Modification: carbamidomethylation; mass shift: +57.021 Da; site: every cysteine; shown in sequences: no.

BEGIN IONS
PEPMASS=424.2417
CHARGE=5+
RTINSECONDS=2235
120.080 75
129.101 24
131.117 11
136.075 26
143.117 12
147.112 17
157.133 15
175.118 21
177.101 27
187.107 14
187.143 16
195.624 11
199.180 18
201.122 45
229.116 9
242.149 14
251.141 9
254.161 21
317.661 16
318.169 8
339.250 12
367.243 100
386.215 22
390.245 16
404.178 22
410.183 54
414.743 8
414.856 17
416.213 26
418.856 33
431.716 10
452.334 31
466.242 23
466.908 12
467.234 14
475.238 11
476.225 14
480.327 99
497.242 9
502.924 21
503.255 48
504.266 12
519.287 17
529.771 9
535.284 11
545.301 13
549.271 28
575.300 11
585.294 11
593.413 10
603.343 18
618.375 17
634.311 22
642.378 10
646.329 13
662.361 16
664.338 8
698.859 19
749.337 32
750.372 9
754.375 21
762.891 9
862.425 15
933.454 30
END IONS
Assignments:
175.118,y1
195.624,y3 2+
251.141,y4-H2O 2+
254.161,b2
317.661,y5 2+
339.250,a3
367.243,b3
390.245,y3
431.716,y7 2+
452.334,a4
466.242,y12 3+
467.234,y8 2+
480.327,b4
519.287,y4
585.294,y10 2+
593.413,b5
634.311,y5
698.859,y12 2+
749.337,y6
754.375,y13-NH3 2+
762.891,y13 2+
862.425,y7
933.454,y8
Match: RPLILQLNHVALDDESKR
Assignment confidence: 99%
PTMs: none | Molecular formula: C92H157N29O28 | Calculated mass: 2116.1753 Da | Precursor mass error: -1.5 ppm | Intensity explained: 42% | Bond coverage: 13 of 17 | Organism: Caenorhabditis elegans | Order not fixed by the main ion series: R1-P2, L7-N8, H9-V10, S16-K17

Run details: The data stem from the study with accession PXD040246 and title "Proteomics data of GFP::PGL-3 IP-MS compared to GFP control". Sample species: Caenorhabditis elegans. Recorded for this sample: material: embryos; treatment: heat stress (26 °C); extract: GFP-Trap immunoprecipitation. The proteins had been digested by trypsin. Precursors were fragmented using HCD; instrument: Orbitrap Exploris 480.